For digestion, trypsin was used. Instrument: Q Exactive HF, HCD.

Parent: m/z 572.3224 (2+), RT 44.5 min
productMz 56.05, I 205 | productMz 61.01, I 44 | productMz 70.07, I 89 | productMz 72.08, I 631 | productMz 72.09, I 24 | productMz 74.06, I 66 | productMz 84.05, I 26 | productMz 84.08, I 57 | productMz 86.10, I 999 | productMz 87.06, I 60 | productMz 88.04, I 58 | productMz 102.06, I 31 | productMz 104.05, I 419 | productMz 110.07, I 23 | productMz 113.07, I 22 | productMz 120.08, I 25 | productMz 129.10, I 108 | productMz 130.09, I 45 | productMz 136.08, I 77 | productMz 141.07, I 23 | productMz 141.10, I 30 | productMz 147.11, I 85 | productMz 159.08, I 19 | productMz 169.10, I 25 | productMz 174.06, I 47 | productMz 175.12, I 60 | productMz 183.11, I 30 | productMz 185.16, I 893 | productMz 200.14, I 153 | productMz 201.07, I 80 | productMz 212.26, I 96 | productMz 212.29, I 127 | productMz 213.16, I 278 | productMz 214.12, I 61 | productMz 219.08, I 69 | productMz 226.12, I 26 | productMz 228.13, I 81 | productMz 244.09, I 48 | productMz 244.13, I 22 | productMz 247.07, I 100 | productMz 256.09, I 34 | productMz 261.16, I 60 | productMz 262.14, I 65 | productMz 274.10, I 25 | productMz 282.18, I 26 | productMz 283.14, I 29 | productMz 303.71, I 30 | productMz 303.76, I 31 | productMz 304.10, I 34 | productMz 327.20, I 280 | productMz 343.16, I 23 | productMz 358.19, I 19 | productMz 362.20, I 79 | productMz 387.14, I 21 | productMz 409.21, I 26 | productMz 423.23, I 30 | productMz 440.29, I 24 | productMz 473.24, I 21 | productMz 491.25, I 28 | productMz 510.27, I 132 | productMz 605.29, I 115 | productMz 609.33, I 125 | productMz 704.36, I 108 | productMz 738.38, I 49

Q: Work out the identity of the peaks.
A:
| m/z | ion |
|---|---|
| 147.11 | y1 +K |
| 261.16 | y2 +N |
| 362.20 | y3 +T |
| 491.25 | y4 +E |
| 605.29 | y5 +N |
| 704.36 | y6 +V |
| 213.16 | b2 +LV |
| 327.20 | b3 +N |
| 440.29 | b4 +L |
| 129.10 | y1-H2O |
| 130.09 | y1-NH3 |
| 244.13 | y2-NH3 |
| 473.24 | y4-H2O |
| 185.16 | a2 |
| 200.14 | internal-NL-CO |
| 214.12 | internal-VN |
| 228.13 | internal-NL |
| 244.09 | internal-NE |
| 343.16 | internal-VNE |
| 72.08 | Imm-V |
| 74.06 | Imm-T |
| 84.05 | Imm-E-H2O |
| 84.08 | Imm-K-NH3 |
| 86.10 | Imm-L/I |
| 87.06 | Imm-N |
| 102.06 | Imm-E |

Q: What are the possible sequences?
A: LVNLVNETNK (confidence 0.99)